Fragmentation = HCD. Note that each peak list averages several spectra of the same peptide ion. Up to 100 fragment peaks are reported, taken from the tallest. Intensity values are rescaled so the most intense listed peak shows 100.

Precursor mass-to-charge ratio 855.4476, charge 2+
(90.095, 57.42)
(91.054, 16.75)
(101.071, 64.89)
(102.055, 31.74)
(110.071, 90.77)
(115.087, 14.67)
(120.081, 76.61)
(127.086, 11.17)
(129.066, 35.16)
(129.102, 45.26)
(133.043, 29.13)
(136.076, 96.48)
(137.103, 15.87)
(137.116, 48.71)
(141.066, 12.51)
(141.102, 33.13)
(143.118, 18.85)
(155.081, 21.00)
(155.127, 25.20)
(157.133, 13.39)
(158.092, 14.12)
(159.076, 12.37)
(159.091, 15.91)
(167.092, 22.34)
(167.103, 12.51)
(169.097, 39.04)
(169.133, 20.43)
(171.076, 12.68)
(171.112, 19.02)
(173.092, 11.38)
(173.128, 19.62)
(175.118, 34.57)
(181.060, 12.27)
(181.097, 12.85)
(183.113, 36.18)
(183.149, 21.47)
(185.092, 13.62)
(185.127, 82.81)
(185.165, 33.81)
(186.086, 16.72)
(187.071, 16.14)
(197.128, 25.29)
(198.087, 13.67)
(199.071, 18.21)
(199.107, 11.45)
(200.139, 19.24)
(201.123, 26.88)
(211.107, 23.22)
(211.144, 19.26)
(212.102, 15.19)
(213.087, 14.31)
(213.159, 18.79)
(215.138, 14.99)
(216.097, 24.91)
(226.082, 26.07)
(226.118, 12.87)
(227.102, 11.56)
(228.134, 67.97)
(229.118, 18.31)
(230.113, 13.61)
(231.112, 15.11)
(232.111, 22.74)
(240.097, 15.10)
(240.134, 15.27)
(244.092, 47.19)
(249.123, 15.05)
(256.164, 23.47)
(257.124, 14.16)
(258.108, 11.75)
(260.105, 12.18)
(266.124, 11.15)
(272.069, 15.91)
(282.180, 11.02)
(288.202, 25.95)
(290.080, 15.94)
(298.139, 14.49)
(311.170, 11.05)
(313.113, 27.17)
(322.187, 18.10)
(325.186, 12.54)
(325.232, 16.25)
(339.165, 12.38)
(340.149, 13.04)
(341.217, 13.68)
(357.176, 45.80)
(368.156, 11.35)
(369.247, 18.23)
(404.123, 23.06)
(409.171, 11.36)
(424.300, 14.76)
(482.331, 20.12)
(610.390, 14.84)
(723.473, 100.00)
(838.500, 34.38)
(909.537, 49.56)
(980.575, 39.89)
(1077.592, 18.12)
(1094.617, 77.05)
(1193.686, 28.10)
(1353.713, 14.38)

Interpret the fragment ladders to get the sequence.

The neutral mass is 1708.881 Da for the 2+ precursor at m/z 855.4476.

Beginning at water plus a proton (19.018), read the y ions from the C-terminus:
y1 185.127: +166.109 = R(+10.01)
y2 256.164: +71.037 = A
y3 369.247: +113.083 = L/I
y4 482.331: +113.084 = L/I
y5 610.390: +128.059 = Q
y6 723.473: +113.083 = L/I
y7 838.500: +115.027 = D
y8 909.537: +71.037 = A
y9 980.575: +71.038 = A
y10 1094.617: +114.042 = N
y11 1193.686: +99.069 = V
y ion 1353.713: +160.027 = maybe C + G; order not shown
Subtract the last y ion from the whole peptide (MH+): 356.17 = a gap, not read here

b series (read from the N-terminus; start 1.007, a proton):
b2 228.134: +227.127 = maybe A + R, or L/I + N, or Q + V; order not shown
b3 357.176: +129.042 = E

From these steps alone: [227.127]E[160.027]VNAADLQLLAR(+10). Any L could be I.

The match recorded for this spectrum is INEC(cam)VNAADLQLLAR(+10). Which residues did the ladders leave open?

Gap 227.127 -> IN (227.127)
Gap 160.027 -> C(cam) (160.031)
The peptide's calculated mass is 1708.881 Da.

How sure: 99%
Peak identities: 101.071 (imm. Q), 102.055 (imm. E), 133.043 (imm. C(cam)), 185.127 (y1), 200.139 (a2), 211.107 (b2-NH3), 228.134 (b2), 256.164 (y2), 257.124 (internal NAA), 258.108 (internal AAD), 339.165 (b3-H2O), 340.149 (b3-NH3), 357.176 (b3), 369.247 (y3), 404.123 (internal NEC(cam)), 482.331 (y4), 610.390 (y5), 723.473 (y6), 838.500 (y7), 909.537 (y8), 980.575 (y9), 1077.592 (y10-NH3), 1094.617 (y10), 1193.686 (y11), 1353.713 (y12)